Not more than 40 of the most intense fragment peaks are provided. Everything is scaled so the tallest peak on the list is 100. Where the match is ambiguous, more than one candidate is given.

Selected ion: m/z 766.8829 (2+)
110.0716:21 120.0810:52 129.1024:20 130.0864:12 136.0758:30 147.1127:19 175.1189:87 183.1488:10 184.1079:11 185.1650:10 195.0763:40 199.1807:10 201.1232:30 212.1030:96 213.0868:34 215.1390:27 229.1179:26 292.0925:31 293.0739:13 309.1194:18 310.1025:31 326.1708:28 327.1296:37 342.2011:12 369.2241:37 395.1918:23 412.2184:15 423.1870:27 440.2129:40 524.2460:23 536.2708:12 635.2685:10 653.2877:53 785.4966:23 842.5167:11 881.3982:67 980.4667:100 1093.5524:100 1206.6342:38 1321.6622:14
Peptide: NPDIIVLDESFDR
Confidence: 99%
Chemical formula: C67H105N17O24
Share of listed intensity explained: 76%
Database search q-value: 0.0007
From protein: Germ cell nuclear acidic protein-like (LOC118280799, A0A9R0DY15)
Residues: 36-48
What each peak is:
- 175.1189: y_1
- 524.2460: y_4
- 653.2877: y_5
- 881.3982: y_7
- 980.4667: y_8
- 1093.5524: y_9
- 1206.6342: y_10
- 1321.6622: y_11
- 212.1030: b_2
- 327.1296: b_3
- 440.2129: b_4
- 195.0763: b_2-17
- 309.1194: b_3-18
- 310.1025: b_3-17
- 423.1870: b_4-17
- 536.2708: b_5-17
- 184.1079: a_2
- 412.2184: a_4
- 201.1232: int(DI-28)
- 213.0868: int(PD)
- 229.1179: int(DI)
- 326.1708: int(PDI)
- 342.2011: int(DII)
- 120.0810: F immonium

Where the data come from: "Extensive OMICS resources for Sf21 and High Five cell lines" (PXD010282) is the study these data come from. Species in the dataset: Spodoptera frugiperda and Trichoplusia ni. Conditions of this sample: strain: Sf21; material: cells; extract: tryptic peptides, high pH reversed-phase prefractionated; method: MaxQuant Andromeda peak list, HCD FTMS. Proteins were cut into peptides with trypsin. Fragment peaks have been charge-reduced to 1+ wherever their charge could be determined.